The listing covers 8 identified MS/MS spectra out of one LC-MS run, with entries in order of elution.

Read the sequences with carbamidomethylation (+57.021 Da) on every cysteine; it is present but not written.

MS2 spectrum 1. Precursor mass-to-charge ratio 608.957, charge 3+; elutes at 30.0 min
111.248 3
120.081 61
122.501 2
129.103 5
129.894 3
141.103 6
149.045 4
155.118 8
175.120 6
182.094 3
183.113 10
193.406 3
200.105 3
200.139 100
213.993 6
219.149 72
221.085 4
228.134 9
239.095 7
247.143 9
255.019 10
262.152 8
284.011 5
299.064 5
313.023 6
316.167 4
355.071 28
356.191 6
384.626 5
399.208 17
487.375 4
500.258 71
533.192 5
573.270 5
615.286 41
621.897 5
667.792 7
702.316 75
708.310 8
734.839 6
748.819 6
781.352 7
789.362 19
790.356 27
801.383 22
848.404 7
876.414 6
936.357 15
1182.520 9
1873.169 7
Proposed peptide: [Carbamyl]-PGYTRFVCVSDTHSR (confidence 99%)
Mods: carbamylation on the N-terminus | Cleavages seen: 7 of 14 | From protein: Metallophosphoesterase domain-containing protein 1 (MPPED1, O15442) | Location: 87-101 | Protein's organism: Homo sapiens
Matched peaks:
111.248 3 ?
120.081 61 imm. F
122.501 2 ?
129.103 5 ?
129.894 3 ?
141.103 6 ?
149.045 4 ?
155.118 8 ?
175.120 6 y1
182.094 3 ?
183.113 10 ?
193.406 3 ?
200.105 3 y3²⁺
200.139 100 ?
213.993 6 ?
219.149 72 ?
221.085 4 ?
228.134 9 ?
239.095 7 ?
247.143 9 ?
255.019 10 ?
262.152 8 y2
284.011 5 ?
299.064 5 ?
313.023 6 ?
316.167 4 ?
355.071 28 ?
356.191 6 ?
384.626 5 ?
399.208 17 y3
487.375 4 ?
500.258 71 y4
533.192 5 ?
573.270 5 ?
615.286 41 y5
621.897 5 ?
667.792 7 ?
702.316 75 y6
708.310 8 ?
734.839 6 ?
748.819 6 ?
781.352 7 ?
789.362 19 ?
790.356 27 ?
801.383 22 y7
848.404 7 ?
876.414 6 ?
936.357 15 ?
1182.520 9 ?
1873.169 7 ?

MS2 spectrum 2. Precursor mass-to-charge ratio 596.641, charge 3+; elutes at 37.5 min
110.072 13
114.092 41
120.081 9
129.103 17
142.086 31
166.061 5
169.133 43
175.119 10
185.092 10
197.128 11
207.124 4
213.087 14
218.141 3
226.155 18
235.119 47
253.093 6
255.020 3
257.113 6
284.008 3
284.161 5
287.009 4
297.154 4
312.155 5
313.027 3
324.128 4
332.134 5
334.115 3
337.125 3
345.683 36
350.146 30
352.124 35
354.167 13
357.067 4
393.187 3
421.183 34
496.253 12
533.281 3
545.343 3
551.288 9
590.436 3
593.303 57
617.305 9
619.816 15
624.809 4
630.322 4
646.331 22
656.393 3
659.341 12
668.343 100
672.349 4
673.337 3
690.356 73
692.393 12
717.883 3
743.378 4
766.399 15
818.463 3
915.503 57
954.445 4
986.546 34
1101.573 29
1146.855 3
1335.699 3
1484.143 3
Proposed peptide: [Acetyl]-VDPVPHDAPKPPGYTR (confidence 99%)
Mods: acetylation on the N-terminus | Cleavages seen: 13 of 15 | From protein: Metallophosphoesterase domain-containing protein 1 (MPPED1, O15442) | Location: 76-91 | Protein's organism: Homo sapiens
Matched peaks:
110.072 13 imm. H
114.092 41 a1
120.081 9 ?
129.103 17 ?
142.086 31 b1
166.061 5 ?
169.133 43 int(PV-CO)
175.119 10 y1
185.092 10 int(DP-CO)
197.128 11 int(PV)
207.124 4 int(PH-CO)
213.087 14 int(DP)
218.141 3 ?
226.155 18 int(PK)
235.119 47 int(PH)
253.093 6 int(HD)
255.020 3 ?
257.113 6 b2
284.008 3 ?
284.161 5 ?
287.009 4 ?
297.154 4 y5²⁺
312.155 5 int(DPV)
313.027 3 ?
324.128 4 int(HDA)
332.134 5 ?
334.115 3 ?
337.125 3 ?
345.683 36 y6²⁺
350.146 30 int(PHD)
352.124 35 ?
354.167 13 b3
357.067 4 ?
393.187 3 ?
421.183 34 int(PHDA)
496.253 12 y4
533.281 3 ?
545.343 3 ?
551.288 9 y10²⁺
590.436 3 ?
593.303 57 y5
617.305 9 int(PVPHDA)
619.816 15 y11²⁺
624.809 4 ?
630.322 4 ?
646.331 22 int(PHDAPK)
656.393 3 ?
659.341 12 y12-H2O²⁺
668.343 100 y12²⁺
672.349 4 y6-H2O
673.337 3 y6-NH3
690.356 73 y6
692.393 12 ?
717.883 3 y13²⁺
743.378 4 ?
766.399 15 y14²⁺
818.463 3 y7
915.503 57 y8
954.445 4 ?
986.546 34 y9
1101.573 29 y10
1146.855 3 ?
1335.699 3 y12
1484.143 3 ?

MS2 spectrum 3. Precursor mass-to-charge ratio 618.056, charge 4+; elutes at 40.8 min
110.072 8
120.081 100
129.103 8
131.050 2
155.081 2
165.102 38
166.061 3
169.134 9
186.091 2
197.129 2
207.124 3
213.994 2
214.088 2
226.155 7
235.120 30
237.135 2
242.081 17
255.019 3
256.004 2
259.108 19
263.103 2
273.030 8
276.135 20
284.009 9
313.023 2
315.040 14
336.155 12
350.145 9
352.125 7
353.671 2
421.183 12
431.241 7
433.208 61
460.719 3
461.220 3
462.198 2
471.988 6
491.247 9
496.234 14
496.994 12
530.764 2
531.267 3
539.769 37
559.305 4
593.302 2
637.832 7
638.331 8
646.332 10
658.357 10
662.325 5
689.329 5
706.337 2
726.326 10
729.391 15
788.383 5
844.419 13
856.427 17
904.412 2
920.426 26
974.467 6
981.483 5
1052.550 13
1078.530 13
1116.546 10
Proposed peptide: FQPPHVQM[Oxidation]VDPVPHDAPKPPGY (confidence 90%)
Mods: oxidation on M8 | Cleavages seen: 9 of 21 | From protein: Metallophosphoesterase domain-containing protein 1 (MPPED1, O15442) | Location: 68-89 | Protein's organism: Homo sapiens
Matched peaks:
110.072 8 imm. H
120.081 100 imm. F
129.103 8 ?
131.050 2 ?
155.081 2 int(PG)
165.102 38 ?
166.061 3 ?
169.134 9 int(PV-CO)
186.091 2 ?
197.129 2 int(PV)
207.124 3 int(PH-CO)
213.994 2 ?
214.088 2 ?
226.155 7 int(PK)
235.120 30 int(PH)
237.135 2 int(HV)
242.081 17 ?
255.019 3 ?
256.004 2 ?
259.108 19 b2-NH3
263.103 2 ?
273.030 8 ?
276.135 20 b2
284.009 9 ?
313.023 2 ?
315.040 14 ?
336.155 12 y3
350.145 9 int(PHD)
352.125 7 ?
353.671 2 ?
421.183 12 int(PHDA)
431.241 7 int(PPHV)
433.208 61 y4
460.719 3 ?
461.220 3 ?
462.198 2 ?
471.988 6 ?
491.247 9 y9²⁺
496.234 14 ?
496.994 12 ?
530.764 2 y10-H2O²⁺
531.267 3 y10-H2O²⁺ iso1
539.769 37 y10²⁺
559.305 4 ?
593.302 2 ?
637.832 7 y12²⁺
638.331 8 y12²⁺ iso1
646.332 10 int(PHDAPK)
658.357 10 y6
662.325 5 ?
689.329 5 ?
706.337 2 int(PPHVQM[Oxidation])
726.326 10 ?
729.391 15 y7
788.383 5 ?
844.419 13 y8
856.427 17 ?
904.412 2 ?
920.426 26 ?
974.467 6 ?
981.483 5 y9
1052.550 13 ?
1078.530 13 y10
1116.546 10 ?

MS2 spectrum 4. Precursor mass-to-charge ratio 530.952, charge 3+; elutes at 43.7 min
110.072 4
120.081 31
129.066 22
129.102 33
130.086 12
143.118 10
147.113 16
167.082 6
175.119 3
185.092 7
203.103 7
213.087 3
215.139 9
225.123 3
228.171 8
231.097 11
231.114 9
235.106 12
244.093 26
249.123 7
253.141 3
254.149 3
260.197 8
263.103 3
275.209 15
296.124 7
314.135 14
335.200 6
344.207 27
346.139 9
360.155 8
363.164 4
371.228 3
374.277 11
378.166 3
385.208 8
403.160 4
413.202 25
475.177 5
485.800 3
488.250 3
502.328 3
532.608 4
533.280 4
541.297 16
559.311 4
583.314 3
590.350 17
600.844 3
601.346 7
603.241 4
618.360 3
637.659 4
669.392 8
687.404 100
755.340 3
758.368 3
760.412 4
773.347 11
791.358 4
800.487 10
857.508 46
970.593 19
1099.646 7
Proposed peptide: AGDFTELGLPSEVKK (confidence 99%)
Mods: none | Cleavages seen: 13 of 14 | From protein: Metallophosphoesterase domain-containing protein 1 (MPPED1, O15442) | Location: 116-130 | Protein's organism: Homo sapiens
Matched peaks:
110.072 4 ?
120.081 31 imm. F
129.066 22 b2
129.102 33 y1-H2O
130.086 12 y1-NH3
143.118 10 ?
147.113 16 y1
167.082 6 int(PS-H2O)
175.119 3 ?
185.092 7 int(PS)
203.103 7 int(TE-CO)
213.087 3 int(TE-H2O)
215.139 9 ?
225.123 3 ?
228.171 8 int(VK)
231.097 11 int(TE)
231.114 9 int(FT-H2O)
235.106 12 int(DF-CO)
244.093 26 b3
249.123 7 int(FT)
253.141 3 ?
254.149 3 ?
260.197 8 ?
263.103 3 int(DF)
275.209 15 y2
296.124 7 int(PSE-H2O)
314.135 14 int(PSE)
335.200 6 y6-H2O²⁺
344.207 27 y6²⁺
346.139 9 ?
360.155 8 int(FTE-H2O)
363.164 4 ?
371.228 3 ?
374.277 11 y3
378.166 3 int(FTE)
385.208 8 ?
403.160 4 ?
413.202 25 int(PSEV)
475.177 5 ?
485.800 3 y9²⁺
488.250 3 ?
502.328 3 ?
532.608 4 ?
533.280 4 ?
541.297 16 int(PSEVK)
559.311 4 ?
583.314 3 ?
590.350 17 y5
600.844 3 y11²⁺
601.346 7 ?
603.241 4 b6-H2O
618.360 3 ?
637.659 4 ?
669.392 8 y6-H2O
687.404 100 y6
755.340 3 ?
758.368 3 ?
760.412 4 y14²⁺
773.347 11 b8-H2O
791.358 4 b8
800.487 10 y7
857.508 46 y8
970.593 19 y9
1099.646 7 y10

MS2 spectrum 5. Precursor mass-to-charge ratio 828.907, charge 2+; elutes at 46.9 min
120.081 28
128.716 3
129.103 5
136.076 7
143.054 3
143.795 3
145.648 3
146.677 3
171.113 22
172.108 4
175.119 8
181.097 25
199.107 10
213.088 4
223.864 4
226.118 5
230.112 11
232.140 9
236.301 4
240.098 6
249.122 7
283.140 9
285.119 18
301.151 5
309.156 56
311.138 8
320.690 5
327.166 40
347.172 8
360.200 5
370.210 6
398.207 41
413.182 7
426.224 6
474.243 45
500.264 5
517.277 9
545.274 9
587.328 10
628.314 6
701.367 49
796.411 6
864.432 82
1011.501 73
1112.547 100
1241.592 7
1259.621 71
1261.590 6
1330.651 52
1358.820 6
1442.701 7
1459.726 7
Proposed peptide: PTQAFTFYNINQGR (confidence 90%)
Mods: none | Cleavages seen: 12 of 13 | From protein: Metallophosphoesterase domain-containing protein 1 (MPPED1, O15442) | Location: 54-67 | Protein's organism: Homo sapiens
Matched peaks:
120.081 28 imm. F
128.716 3 ?
129.103 5 ?
136.076 7 imm. Y
143.054 3 ?
143.795 3 ?
145.648 3 ?
146.677 3 ?
171.113 22 a2
172.108 4 ?
175.119 8 y1
181.097 25 b2-H2O
199.107 10 b2
213.088 4 ?
223.864 4 ?
226.118 5 ?
230.112 11 int(TQ)
232.140 9 y2
236.301 4 ?
240.098 6 ?
249.122 7 int(FT)
283.140 9 int(TQA-H2O)
285.119 18 ?
301.151 5 int(TQA)
309.156 56 b3-H2O
311.138 8 int(FY)
320.690 5 ?
327.166 40 b3
347.172 8 int(QAF)
360.200 5 y3
370.210 6 a4
398.207 41 b4
413.182 7 ?
426.224 6 ?
474.243 45 y4
500.264 5 ?
517.277 9 a5
545.274 9 b5
587.328 10 y5
628.314 6 b6-H2O
701.367 49 y6
796.411 6 ?
864.432 82 y7
1011.501 73 y8
1112.547 100 y9
1241.592 7 y10-H2O
1259.621 71 y10
1261.590 6 ?
1330.651 52 y11
1358.820 6 ?
1442.701 7 ?
1459.726 7 ?

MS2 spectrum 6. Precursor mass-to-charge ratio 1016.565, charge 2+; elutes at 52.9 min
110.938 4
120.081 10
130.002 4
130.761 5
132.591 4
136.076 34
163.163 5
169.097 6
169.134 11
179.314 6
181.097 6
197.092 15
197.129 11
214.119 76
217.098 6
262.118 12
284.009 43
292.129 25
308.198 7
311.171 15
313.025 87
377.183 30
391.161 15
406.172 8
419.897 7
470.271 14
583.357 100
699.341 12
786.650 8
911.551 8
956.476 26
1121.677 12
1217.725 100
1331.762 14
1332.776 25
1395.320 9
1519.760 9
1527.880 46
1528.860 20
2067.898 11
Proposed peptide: VNYQPVNPPIVIDLPTPR (confidence 90%)
Mods: none | Cleavages seen: 7 of 17 | From protein: Metallophosphoesterase domain-containing protein 1 (MPPED1, O15442) | Location: 307-324 | Protein's organism: Homo sapiens
Matched peaks:
110.938 4 ?
120.081 10 ?
130.002 4 ?
130.761 5 ?
132.591 4 ?
136.076 34 imm. Y
163.163 5 ?
169.097 6 ?
169.134 11 int(PV-CO)
179.314 6 ?
181.097 6 ?
197.092 15 b2-NH3
197.129 11 int(PV)
214.119 76 b2
217.098 6 ?
262.118 12 ?
284.009 43 ?
292.129 25 int(YQ)
308.198 7 int(PPI)
311.171 15 int(PVN)
313.025 87 ?
377.183 30 b3
391.161 15 ?
406.172 8 int(NYQ)
419.897 7 ?
470.271 14 y4
583.357 100 y5
699.341 12 ?
786.650 8 ?
911.551 8 ?
956.476 26 ?
1121.677 12 ?
1217.725 100 y11
1331.762 14 y12
1332.776 25 ?
1395.320 9 ?
1519.760 9 ?
1527.880 46 y14
1528.860 20 ?
2067.898 11 ?

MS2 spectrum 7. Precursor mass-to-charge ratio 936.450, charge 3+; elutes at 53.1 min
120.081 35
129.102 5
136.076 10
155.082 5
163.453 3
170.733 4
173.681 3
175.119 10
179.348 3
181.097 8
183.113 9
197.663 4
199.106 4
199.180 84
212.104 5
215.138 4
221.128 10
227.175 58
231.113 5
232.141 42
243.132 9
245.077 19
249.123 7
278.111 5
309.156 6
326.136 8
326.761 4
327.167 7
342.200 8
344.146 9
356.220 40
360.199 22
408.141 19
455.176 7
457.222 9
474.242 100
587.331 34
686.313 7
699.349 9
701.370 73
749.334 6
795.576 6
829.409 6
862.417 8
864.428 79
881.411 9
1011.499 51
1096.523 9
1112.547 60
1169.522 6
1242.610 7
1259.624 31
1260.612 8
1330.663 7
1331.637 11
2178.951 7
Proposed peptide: IIEVDEYSSNPTQAFTFYNINQGR at M+1 (confidence 85%) or IIEVDEYSSNPTQ[Deamidated]AFTFYNINQGR (confidence 5%)
Mods: none | Cleavages seen: 15 of 23 | From protein: Metallophosphoesterase domain-containing protein 1 (MPPED1, O15442) | Location: 44-67 | Protein's organism: Homo sapiens
Matched peaks for the leading candidate:
120.081 35 imm. F
129.102 5 ?
136.076 10 imm. Y
155.082 5 ?
163.453 3 ?
170.733 4 ?
173.681 3 ?
175.119 10 y1
179.348 3 ?
181.097 8 int(PT-H2O)
183.113 9 ?
197.663 4 ?
199.106 4 int(PT)
199.180 84 a2
212.104 5 int(NP)
215.138 4 int(IE-CO)
221.128 10 int(FT-CO)
227.175 58 b2
231.113 5 int(FT-H2O)
232.141 42 y2
243.132 9 int(IE)
245.077 19 int(DE)
249.123 7 int(FT)
278.111 5 ?
309.156 6 int(PTQ-H2O)
326.136 8 int(EVD-H2O)
326.761 4 ?
327.167 7 int(PTQ)
342.200 8 int(IEV)
344.146 9 int(EVD)
356.220 40 b3
360.199 22 y3
408.141 19 int(DEY)
455.176 7 ?
457.222 9 y4-NH3
474.242 100 y4
587.331 34 y5
686.313 7 ?
699.349 9 b6
701.370 73 y6
749.334 6 ?
795.576 6 ?
829.409 6 ?
862.417 8 b7
864.428 79 y7
881.411 9 ?
1011.499 51 y8
1096.523 9 ?
1112.547 60 y9
1169.522 6 ?
1242.610 7 ?
1259.624 31 y10
1260.612 8 ?
1330.663 7 y11
1331.637 11 ?
2178.951 7 ?

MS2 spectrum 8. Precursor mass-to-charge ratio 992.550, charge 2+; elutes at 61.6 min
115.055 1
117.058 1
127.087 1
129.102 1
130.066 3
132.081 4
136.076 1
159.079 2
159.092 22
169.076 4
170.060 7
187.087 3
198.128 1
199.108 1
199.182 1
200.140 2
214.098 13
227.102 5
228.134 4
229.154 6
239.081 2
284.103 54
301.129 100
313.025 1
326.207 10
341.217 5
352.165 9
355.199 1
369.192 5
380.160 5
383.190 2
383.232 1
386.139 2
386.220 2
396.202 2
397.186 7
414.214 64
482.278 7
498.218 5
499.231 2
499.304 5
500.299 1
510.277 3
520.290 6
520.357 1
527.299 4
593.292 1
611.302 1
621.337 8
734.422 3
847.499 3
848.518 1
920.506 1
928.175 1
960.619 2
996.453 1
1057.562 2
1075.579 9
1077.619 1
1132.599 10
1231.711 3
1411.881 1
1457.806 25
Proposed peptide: WNLIPEGVDILITHGPPL (confidence 99%)
Mods: none | Cleavages seen: 11 of 17 | From protein: Metallophosphoesterase domain-containing protein 1 (MPPED1, O15442) | Location: 232-249 | Protein's organism: Homo sapiens
Matched peaks:
115.055 1 ?
117.058 1 ?
127.087 1 ?
129.102 1 ?
130.066 3 ?
132.081 4 ?
136.076 1 ?
159.079 2 ?
159.092 22 imm. W
169.076 4 ?
170.060 7 ?
187.087 3 ?
198.128 1 ?
199.108 1 int(PE-CO)
199.182 1 ?
200.140 2 int(NL-CO)
214.098 13 ?
227.102 5 int(PE)
228.134 4 int(NL)
229.154 6 y2
239.081 2 ?
284.103 54 b2-NH3
301.129 100 b2
313.025 1 ?
326.207 10 y3
341.217 5 int(NLI)
352.165 9 ?
355.199 1 ?
369.192 5 ?
380.160 5 ?
383.190 2 int(PEGV)
383.232 1 y4
386.139 2 ?
386.220 2 a3
396.202 2 b3-H2O
397.186 7 b3-NH3
414.214 64 b3
482.278 7 ?
498.218 5 int(PEGVD)
499.231 2 ?
499.304 5 a4
500.299 1 ?
510.277 3 b4-NH3
520.290 6 y5
520.357 1 ?
527.299 4 b4
593.292 1 ?
611.302 1 int(PEGVDI)
621.337 8 y6
734.422 3 y7
847.499 3 y8
848.518 1 ?
920.506 1 ?
928.175 1 ?
960.619 2 ?
996.453 1 ?
1057.562 2 ?
1075.579 9 ?
1077.619 1 ?
1132.599 10 ?
1231.711 3 y12
1411.881 1 ?
1457.806 25 y14

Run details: Sampled organism(s): Homo sapiens. MS2 fragmentation method: HCD.